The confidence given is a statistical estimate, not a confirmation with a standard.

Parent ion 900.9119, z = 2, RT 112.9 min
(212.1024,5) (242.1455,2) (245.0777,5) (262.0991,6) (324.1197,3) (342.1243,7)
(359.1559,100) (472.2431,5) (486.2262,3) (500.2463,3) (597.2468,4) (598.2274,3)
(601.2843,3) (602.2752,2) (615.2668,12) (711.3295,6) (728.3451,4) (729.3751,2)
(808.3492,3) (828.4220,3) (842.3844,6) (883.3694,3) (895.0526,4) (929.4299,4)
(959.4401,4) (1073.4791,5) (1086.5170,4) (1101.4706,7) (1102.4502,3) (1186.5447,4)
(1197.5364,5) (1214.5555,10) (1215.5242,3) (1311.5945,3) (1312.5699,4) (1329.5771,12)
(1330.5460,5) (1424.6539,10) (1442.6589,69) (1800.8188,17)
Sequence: DLQEEINSGDIDIPNE
Probability: 0.99
Formula: C74H117N19O33
Calculated mass: 1799.8061 Da
Intensity explained: 88%
Backbone bonds with an ion: 10 of 15
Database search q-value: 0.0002
Protein match: Large ribosomal subunit protein uL11x (RPL12C, Q9FF52)
Protein positions: 151-166
Species: Arabidopsis thaliana
Precursor neutral mass: 1799.809 Da
Order not fixed by the main ion series: D1-E4, G9-D10, N15-E16
Explained peaks:
(212.1024,5)[PN internal] (242.1455,2)[n/a] (245.0777,5)[y2-NH3] (262.0991,6)[y2] (324.1197,3)[n/a] (342.1243,7)[y3-NH3]
(359.1559,100)[y3] (472.2431,5)[y4] (486.2262,3)[b4] (500.2463,3)[n/a] (597.2468,4)[b5-H2O] (598.2274,3)[b5-NH3]
(601.2843,3)[n/a] (602.2752,2)[n/a] (615.2668,12)[b5] (711.3295,6)[b6-NH3] (728.3451,4)[b6] (729.3751,2)[n/a]
(808.3492,3)[n/a] (828.4220,3)[n/a] (842.3844,6)[b7] (883.3694,3)[n/a] (895.0526,4)[n/a] (929.4299,4)[b8]
(959.4401,4)[y9] (1073.4791,5)[y10] (1086.5170,4)[n/a] (1101.4706,7)[b10] (1102.4502,3)[n/a] (1186.5447,4)[y11]
(1197.5364,5)[b11-NH3] (1214.5555,10)[b11] (1215.5242,3)[n/a] (1311.5945,3)[b12-H2O] (1312.5699,4)[b12-NH3] (1329.5771,12)[b12]
(1330.5460,5)[n/a] (1424.6539,10)[b13-H2O] (1442.6589,69)[b13] (1800.8188,17)[p]

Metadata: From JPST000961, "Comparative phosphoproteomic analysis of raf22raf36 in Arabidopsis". Taxon: Arabidopsis thaliana. The study examines how the Raf-like kinases Raf36 and Raf22, which act downstream of SnRK2 kinases, shape abscisic acid (ABA) signalling in Arabidopsis. Phosphoproteomes of wild-type and raf22raf36-1 double mutant plants were compared to find proteins phosphorylated downstream of these kinases. Enzyme: trypsin. Recorded on TripleTOF 5600.